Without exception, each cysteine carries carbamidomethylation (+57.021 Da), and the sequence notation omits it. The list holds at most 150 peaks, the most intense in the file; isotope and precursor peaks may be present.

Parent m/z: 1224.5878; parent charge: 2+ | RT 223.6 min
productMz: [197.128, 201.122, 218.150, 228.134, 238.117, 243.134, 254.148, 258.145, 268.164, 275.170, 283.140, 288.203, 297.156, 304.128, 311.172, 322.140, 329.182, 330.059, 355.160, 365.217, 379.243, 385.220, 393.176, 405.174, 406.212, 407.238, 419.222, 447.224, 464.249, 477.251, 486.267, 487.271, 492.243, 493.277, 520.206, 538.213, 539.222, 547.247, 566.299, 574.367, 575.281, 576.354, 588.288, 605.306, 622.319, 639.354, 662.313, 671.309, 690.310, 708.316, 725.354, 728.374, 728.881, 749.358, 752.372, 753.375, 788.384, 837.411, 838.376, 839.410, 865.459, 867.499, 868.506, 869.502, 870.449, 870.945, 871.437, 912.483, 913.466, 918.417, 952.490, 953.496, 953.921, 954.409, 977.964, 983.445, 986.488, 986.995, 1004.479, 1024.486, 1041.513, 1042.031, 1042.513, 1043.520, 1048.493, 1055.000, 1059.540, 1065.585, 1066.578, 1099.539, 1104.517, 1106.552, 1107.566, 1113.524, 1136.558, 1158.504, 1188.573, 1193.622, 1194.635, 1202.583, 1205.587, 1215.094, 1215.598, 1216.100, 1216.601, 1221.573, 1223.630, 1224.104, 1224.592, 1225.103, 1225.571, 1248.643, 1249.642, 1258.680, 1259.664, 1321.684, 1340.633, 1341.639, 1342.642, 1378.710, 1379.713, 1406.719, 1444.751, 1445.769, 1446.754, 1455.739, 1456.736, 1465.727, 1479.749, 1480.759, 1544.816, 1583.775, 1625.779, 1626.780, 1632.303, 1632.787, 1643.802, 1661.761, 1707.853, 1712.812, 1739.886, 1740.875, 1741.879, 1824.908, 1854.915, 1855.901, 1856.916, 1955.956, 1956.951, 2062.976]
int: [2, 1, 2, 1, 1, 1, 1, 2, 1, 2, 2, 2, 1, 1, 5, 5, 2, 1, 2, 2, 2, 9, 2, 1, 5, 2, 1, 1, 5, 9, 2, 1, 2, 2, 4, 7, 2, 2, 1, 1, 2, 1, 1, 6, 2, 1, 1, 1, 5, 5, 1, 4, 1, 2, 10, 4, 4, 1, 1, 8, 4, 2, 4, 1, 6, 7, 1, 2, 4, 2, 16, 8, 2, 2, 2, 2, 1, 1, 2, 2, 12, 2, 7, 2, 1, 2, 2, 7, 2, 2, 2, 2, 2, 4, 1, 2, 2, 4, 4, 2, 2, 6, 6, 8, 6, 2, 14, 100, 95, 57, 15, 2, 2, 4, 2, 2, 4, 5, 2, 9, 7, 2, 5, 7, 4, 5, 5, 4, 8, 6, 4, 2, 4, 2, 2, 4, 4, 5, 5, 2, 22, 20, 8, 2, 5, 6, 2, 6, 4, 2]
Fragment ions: 1224.104 = precursor²⁺, 1739.886 = y15, 1740.875 = y15 iso1, 952.490 = y8, 752.372 = y6, 1378.710 = y12, 477.251 = y4, 953.496 = y8 iso1, 1741.879 = y15 iso2, 1479.749 = y13, 1216.100 = precursor-H2O²⁺ iso2, 870.945 = y15²⁺ iso1, 1065.585 = y9, 1379.713 = y12 iso1, 1215.094 = precursor-H2O²⁺, 1215.598 = precursor-H2O²⁺ iso1, 1216.601 = precursor-H2O²⁺ iso3, 605.306 = y5, 1480.759 = y13 iso1, 870.449 = y15²⁺, 1955.956 = y17, 311.172 = b4-H2O, 464.249 = a5, 690.310 = b7-H2O, 1854.915 = y16, 406.212 = y3, 322.140 = int. TGY, 708.316 = b7, 1625.779 = y14-NH3, 1194.635 = y10 iso1, 1956.951 = y17 iso1, 1193.622 = y10, 865.459 = y7, 753.375 = y6 iso1, 1824.908 = b17-H2O, 1321.684 = y11, 1626.780 = y14-NH3 iso1, 492.243 = b5, 275.170 = y2, 1188.573 = y21²⁺, 329.182 = b4, 258.145 = y2-NH3, 547.247 = int. PYTGQ, 575.281 = b6-H2O, 588.288 = y5-NH3, 201.122 = int. VT, 254.148 = b3-H2O, 304.128 = int. TGY-H2O
ID: AVTGYTDPYTGQQISLFQAMQK with an M+1 precursor (prob. 0.90)
Modifications: none
Elemental formula: C109H167N27O35S
Calculated monoisotopic mass: 2446.1839 Da
Bond coverage: 17 of 21
Protein's organism: Homo sapiens
Observed mass: 2447.161 Da (M+1 peak)
Order taken from the database: V2-G4, P8-Y9, Q21-K22

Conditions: Sampled organism(s): Homo sapiens. Sample conditions: material: cell lysate tryptic digest; method: 1D RP UHPLC-MS/MS, 360 min gradient. Cleavage enzyme: trypsin. Acquired with HCD fragmentation.